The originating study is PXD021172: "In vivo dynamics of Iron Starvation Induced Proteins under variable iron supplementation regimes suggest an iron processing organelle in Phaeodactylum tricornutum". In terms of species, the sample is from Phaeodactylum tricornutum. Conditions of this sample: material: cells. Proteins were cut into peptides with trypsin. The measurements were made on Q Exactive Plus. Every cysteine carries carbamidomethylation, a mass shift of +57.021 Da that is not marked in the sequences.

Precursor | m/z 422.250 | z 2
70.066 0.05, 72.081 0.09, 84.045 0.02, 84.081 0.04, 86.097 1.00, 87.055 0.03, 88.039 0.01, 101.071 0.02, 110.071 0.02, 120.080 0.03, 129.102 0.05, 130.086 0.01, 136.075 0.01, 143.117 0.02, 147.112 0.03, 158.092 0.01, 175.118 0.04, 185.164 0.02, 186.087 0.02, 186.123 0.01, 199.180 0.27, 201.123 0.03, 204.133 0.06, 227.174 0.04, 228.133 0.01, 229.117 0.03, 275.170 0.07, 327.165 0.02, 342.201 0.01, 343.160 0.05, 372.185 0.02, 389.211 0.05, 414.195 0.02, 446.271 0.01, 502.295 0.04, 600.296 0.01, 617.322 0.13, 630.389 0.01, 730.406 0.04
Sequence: LLDLNAGK
ID confidence: 0.99
Runners-up: none close
Molecular formula: C37H66N10O12
Theoretical neutral mass: 842.4862 Da
Cleavages seen: 7 of 7
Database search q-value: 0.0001
Observed mass: 842.485 Da
Fragment matches:
86.097	Imm-L/I
199.180	a2
617.322	y6
275.170	y3
204.133	y2
129.102	y1-H2O
343.160	internal DLN
389.211	y4
502.295	y5
730.406	y7
84.081	Imm-K-NH3
227.174	b2
229.117	internal LD
147.112	y1
201.123	internal LD-CO
87.055	Imm-N
372.185	y4-NH3
186.087	internal NA
414.195	internal DLNA
130.086	y1-NH3
228.133	internal LN
342.201	b3
158.092	internal NA-CO
186.123	y2-H2O
88.039	Imm-D
600.296	y6-NH3